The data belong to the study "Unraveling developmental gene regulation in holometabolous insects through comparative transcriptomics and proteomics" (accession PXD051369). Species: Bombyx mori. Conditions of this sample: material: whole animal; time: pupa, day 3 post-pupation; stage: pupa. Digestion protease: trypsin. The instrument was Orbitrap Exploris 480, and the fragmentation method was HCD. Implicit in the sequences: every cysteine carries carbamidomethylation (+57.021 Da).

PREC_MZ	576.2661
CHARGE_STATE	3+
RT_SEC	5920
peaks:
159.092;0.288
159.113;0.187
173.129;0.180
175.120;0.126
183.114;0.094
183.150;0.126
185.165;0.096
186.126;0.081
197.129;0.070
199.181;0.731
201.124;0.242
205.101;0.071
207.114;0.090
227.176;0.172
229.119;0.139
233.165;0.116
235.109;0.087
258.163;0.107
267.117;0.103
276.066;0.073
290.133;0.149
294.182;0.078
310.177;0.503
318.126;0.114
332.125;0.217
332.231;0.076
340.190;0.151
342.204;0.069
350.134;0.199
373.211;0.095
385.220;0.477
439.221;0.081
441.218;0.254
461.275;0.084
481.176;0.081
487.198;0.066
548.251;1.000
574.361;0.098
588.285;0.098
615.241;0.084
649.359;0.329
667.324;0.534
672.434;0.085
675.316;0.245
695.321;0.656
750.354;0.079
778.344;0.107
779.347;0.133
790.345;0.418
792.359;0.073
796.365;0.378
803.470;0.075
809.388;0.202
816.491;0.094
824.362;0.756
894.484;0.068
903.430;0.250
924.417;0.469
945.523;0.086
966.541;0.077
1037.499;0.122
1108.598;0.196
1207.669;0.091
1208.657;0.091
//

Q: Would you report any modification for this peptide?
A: Yes. To be listed: dioxidation on M4.

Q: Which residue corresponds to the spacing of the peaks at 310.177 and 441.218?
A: gap=131.041; residue=methionine (M); residue mass=131.040

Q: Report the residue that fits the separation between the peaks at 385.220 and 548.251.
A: The peaks are 163.031 apart, matching methionine (M) with dioxidation with residue mass 163.030.

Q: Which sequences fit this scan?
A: RLDM(+31.99)FELDSFMYK
ID confidence: 0.90
Other contenders: none in contention

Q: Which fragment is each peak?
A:
548.251  b4
824.362  b6
695.321  b5
667.324  a5
310.177  y2
385.220  b3
790.345  y6
796.365  a6
441.218  y3
903.430  y7
675.316  y5
332.125  internal-DSF-H2O
350.134  internal-DSF
588.285  y4
481.176  internal-DSFM

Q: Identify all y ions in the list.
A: y2, y3, y4, y5, y6 and y7.

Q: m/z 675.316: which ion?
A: Ion y5 is the peak at m/z 675.316: the last 5 residues (SFMYK), charge 1+.

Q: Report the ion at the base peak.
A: For m/z 548.251, the assignment is b4: the first 4 residues (RLDM), charge 1+.